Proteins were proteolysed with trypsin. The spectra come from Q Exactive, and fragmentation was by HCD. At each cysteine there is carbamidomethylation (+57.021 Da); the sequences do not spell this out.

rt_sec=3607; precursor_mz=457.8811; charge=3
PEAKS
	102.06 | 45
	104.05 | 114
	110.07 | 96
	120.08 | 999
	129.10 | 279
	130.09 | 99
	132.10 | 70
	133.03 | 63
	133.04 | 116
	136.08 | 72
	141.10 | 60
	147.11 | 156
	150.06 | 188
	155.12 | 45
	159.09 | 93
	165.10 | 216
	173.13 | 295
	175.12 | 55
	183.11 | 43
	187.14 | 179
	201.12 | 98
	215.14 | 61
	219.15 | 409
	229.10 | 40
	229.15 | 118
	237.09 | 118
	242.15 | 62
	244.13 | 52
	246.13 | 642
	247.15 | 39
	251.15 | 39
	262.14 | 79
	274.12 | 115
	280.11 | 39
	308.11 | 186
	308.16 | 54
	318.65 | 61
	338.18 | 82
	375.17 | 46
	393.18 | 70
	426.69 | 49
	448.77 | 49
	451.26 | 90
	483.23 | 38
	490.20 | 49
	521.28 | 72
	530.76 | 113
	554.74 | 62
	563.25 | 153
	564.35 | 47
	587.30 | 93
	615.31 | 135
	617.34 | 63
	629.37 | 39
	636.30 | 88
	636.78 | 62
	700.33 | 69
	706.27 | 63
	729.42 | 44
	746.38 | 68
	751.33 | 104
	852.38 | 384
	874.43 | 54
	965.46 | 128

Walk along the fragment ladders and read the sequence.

The precursor, m/z 457.8811 with charge state 3+, has neutral mass 1370.621 Da.

From the C-terminus, the y series, with water plus one proton (19.018) as its origin:
y1 147.11: +128.09 = K
y2 262.14: +115.03 = D
y3 393.18: +131.04 = M
y4 521.28: +128.10 = K
y5 636.30: +115.02 = D
y6 751.33: +115.03 = D
y7 852.38: +101.05 = T
y8 965.46: +113.08 = L/I
From the last y ion up to MH+: 406.17 = a gap that this step does not resolve

Sequence with mass gaps: [gap 406.17]LTDDKMDK. Leu and Ile weigh the same, so both are written L.

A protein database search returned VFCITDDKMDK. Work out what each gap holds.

- VFC[Carbamidomethyl]: calculated 406.167, observed 406.17
Whole peptide: calculated 1370.621 Da, measured 1370.621.

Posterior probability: 0.99
Fragment annotation:
104.05	immonium M
120.08	immonium F
129.10	y1-H2O
130.09	y1-NH3
133.04	immonium C(cam)
147.11	y1
187.14	IT-CO internal
215.14	IT internal
219.15	a2
244.13	y2-H2O
246.13	CI-CO internal
247.15	b2
262.14	y2
274.12	CI internal
280.11	FC-CO internal
308.11	FC internal
318.65	y5 2+
375.17	y3-H2O
393.18	y3
426.69	y7 2+
483.23	y8 2+
490.20	CITD internal
521.28	y4
554.74	y9-NH3 2+
563.25	y9 2+
636.30	y5
636.78	y10 2+
751.33	y6
852.38	y7
965.46	y8